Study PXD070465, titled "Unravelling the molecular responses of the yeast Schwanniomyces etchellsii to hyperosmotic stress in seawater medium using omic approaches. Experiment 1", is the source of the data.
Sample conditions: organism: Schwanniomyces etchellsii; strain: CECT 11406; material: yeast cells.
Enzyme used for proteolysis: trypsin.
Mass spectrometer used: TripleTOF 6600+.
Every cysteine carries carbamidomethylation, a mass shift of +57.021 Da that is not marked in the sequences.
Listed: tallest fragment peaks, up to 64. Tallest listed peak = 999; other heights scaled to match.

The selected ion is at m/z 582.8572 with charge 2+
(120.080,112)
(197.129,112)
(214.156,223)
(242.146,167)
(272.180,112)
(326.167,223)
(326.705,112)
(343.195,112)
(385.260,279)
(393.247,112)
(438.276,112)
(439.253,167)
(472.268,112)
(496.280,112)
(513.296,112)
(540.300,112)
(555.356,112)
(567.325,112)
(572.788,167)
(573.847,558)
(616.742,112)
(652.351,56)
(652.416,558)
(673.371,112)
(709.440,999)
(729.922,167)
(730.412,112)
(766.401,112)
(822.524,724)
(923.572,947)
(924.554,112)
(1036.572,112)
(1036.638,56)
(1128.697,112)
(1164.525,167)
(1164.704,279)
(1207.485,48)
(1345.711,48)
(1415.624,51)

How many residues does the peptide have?
11 residues long.

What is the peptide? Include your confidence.
1. QITLGPGILPR (prob. 99%)

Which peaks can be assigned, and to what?
214.156 → a2
242.146 → b2
326.167 → b3-NH3
326.705 → y6++
343.195 → b3
385.260 → y3
438.276 → b4-H2O
439.253 → b4-NH3
496.280 → b5-NH3
513.296 → b5
555.356 → y5
573.847 → parent-H2O++
652.416 → y6
709.440 → y7
822.524 → y8
923.572 → y9
1036.638 → y10
1164.704 → parent

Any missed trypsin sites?
Zero missed sites.